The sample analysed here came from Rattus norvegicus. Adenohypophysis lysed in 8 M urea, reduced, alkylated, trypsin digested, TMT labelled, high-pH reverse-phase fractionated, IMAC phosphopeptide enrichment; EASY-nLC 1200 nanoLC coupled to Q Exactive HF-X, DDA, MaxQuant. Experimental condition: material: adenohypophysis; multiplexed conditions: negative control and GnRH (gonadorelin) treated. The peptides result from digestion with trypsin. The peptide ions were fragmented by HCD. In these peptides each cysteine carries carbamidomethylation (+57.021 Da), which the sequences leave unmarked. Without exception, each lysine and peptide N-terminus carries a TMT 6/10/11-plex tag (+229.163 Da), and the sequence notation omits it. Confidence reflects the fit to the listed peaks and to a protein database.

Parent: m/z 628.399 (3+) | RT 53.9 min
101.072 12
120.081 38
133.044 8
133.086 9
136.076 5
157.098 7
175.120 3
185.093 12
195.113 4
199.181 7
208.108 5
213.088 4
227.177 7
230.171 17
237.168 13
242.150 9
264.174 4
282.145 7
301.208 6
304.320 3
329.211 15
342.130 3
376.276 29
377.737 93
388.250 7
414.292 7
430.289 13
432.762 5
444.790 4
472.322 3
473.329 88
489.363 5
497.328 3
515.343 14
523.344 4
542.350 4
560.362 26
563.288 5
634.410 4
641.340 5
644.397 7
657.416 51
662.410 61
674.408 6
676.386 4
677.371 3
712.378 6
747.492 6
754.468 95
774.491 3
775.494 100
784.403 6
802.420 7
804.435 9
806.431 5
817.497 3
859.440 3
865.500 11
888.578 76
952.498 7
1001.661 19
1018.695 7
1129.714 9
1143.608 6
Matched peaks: 376.276 [y1 +K]; 473.329 [y2 +P]; 237.168 [y2 2+]; 560.362 [y3 +S]; 657.416 [y4 +P]; 329.211 [y4 2+]; 754.468 [y5 +P]; 377.737 [y5 2+]; 301.208 [b1 +A]; 414.292 [b2 +L]; 515.343 [b3 +T]; 662.410 [b4 +F]; 775.494 [b5 +L]; 888.578 [b6 +L]; 1001.661 [b7 +L]; 1129.714 [b8 +Q]; 542.350 [y3-H2O]; 865.500 [y6-NH3]; 432.762 [y6-H2O 2+]; 497.328 [b3-H2O]; 644.397 [b4-H2O]; 634.410 [a4]; 157.098 [internal-PS-CO]; 185.093 [internal-PS]; 195.113 [internal-PP]; 199.181 [internal-LL-CO]; 227.177 [internal-LL]; 242.150 [internal-LQ]; 282.145 [internal-PPS]; 101.072 [imm(Q)]; 120.081 [imm(F)]; 230.171 [intact tag]
Possible sequences:
  ALTFLLLQPPSPK, 99%
Modified residues: only the fixed ones | Elemental formula: C85[13C]8H153N17[15N]2O21 | Calculated mass: 1882.1698 Da | Share of listed intensity explained: 83% | Bonds covered: 12 of 12 | Protein match: WD repeat-containing protein 7 (Wdr7, Q9ERH3) | Observed mass: 1882.175 Da | Order taken from the database: none